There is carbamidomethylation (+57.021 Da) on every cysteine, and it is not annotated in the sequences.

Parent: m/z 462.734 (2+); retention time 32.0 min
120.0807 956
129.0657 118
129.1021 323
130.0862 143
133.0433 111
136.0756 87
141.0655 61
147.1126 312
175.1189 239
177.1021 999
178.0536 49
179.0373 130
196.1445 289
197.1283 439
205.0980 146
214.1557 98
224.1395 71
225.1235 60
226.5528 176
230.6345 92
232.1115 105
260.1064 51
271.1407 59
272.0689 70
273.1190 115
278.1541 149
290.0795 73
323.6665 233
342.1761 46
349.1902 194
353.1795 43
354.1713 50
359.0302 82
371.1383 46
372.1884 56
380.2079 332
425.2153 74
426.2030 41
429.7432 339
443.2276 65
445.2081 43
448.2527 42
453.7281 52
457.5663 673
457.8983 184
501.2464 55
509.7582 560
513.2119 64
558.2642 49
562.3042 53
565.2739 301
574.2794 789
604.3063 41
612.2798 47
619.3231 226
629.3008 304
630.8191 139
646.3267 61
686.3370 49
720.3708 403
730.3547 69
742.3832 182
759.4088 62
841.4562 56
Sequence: GFTGNVAMK [99%]
Mods: none; Matched intensity: 40%; Bonds covered: 7 of 8; Order not fixed by the main ion series: G1-F2
Fragment matches:
  120.0807 immonium F
  129.1021 y1-18
  130.0862 y1-17
  147.1126 y1
  177.1021 a2
  205.0980 b2
  271.1407 int GNV
  273.1190 int TGN
  278.1541 y2
  342.1761 int GNVA
  349.1902 y3
  372.1884 int TGNV
  425.2153 y8-18^2
  448.2527 y4
  453.7281 parent-18^2
  558.2642 b6-18
  562.3042 y5
  619.3231 y6
  629.3008 b7-18
  720.3708 y7

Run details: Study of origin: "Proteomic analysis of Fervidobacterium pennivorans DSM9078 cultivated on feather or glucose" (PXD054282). The material is from Fervidobacterium pennivorans DSM 9078. Sample details: strain: DSM 9078; genome: CP003260. Proteolysis: trypsin. The measurements were made on Orbitrap Exploris 480.